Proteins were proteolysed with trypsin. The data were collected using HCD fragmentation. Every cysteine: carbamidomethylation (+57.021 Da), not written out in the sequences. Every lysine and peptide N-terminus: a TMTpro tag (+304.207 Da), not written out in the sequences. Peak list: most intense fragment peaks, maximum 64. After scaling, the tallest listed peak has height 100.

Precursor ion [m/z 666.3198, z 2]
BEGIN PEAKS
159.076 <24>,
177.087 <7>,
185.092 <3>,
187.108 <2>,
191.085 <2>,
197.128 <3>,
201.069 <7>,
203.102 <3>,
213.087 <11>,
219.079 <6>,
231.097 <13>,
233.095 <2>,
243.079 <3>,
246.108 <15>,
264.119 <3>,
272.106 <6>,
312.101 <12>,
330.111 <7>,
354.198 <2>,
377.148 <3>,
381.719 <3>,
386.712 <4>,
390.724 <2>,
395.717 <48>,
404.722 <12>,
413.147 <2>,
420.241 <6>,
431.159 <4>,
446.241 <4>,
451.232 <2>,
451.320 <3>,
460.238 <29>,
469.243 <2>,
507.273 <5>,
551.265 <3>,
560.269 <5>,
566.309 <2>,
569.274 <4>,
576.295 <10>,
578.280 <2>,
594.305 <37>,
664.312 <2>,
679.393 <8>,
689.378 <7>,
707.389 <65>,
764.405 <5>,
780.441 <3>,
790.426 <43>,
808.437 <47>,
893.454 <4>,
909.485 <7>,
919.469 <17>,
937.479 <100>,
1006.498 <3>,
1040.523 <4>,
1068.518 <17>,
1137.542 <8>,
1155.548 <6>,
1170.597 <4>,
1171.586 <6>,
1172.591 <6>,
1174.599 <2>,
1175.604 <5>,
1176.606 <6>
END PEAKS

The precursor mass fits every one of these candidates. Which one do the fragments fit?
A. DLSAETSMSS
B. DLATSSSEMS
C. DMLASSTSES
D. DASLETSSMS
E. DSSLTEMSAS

Candidate E, DSSLTEMSAS.

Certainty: high, 99%
Assignments: y(2)-H2O = 159.08, y(2) = 177.09, internal MS-CO = 191.09, internal MS-H2O = 201.07, internal TE-CO = 203.10, internal TE-H2O = 213.09, internal MS = 219.08, internal TE = 231.10, y(3)-H2O = 246.11, y(3) = 264.12, y(4)-H2O = 377.15, b(1) = 420.24, b(2) = 507.27, a(3) = 566.31, b(3)-H2O = 576.30, b(3) = 594.31, a(4) = 679.39, b(4)-H2O = 689.38, b(4) = 707.39, a(5) = 780.44, b(5)-H2O = 790.43, b(5) = 808.44, a(6) = 909.49, b(6)-H2O = 919.47, b(6) = 937.48, a(7) = 1040.52, b(7) = 1068.52, b(8)-H2O = 1137.54, b(8) = 1155.55